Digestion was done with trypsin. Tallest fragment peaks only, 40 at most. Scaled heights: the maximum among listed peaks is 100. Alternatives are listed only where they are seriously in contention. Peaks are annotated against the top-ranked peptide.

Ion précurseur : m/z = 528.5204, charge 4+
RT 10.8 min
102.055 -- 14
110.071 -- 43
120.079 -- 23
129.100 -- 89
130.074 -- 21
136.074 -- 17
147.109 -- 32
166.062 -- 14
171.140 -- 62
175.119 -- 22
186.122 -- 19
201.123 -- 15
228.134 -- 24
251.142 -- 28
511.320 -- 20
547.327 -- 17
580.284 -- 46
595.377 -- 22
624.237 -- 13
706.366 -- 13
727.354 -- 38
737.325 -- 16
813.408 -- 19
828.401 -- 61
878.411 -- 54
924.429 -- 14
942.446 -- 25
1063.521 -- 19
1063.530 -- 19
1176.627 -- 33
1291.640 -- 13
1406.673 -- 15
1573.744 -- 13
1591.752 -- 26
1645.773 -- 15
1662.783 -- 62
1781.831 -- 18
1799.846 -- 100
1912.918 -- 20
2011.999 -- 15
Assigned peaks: 706.37 = y6; 878.41 = y8; 1063.53 = y10; 1176.63 = y11; 1291.64 = y12; 1406.67 = y13; 1591.75 = y15; 1662.78 = y16; 1799.85 = y17; 1912.92 = y18; 2012.00 = y19; 1573.74 = y15-H2O; 1645.77 = y16-NH3; 1781.83 = y17-H2O; 201.12 = internal-SL; 102.06 = E immonium; 110.07 = H immonium
Suggested sequence: VVIHAGQDDLGKGDTEESLK
Reliability: 0.99
Modifications: none
Chemical formula: C89H147N25O34
Theoretical neutral mass: 2110.0542 Da
Backbone bonds with an ion: 11 of 19
Measured neutral mass: 2110.052 Da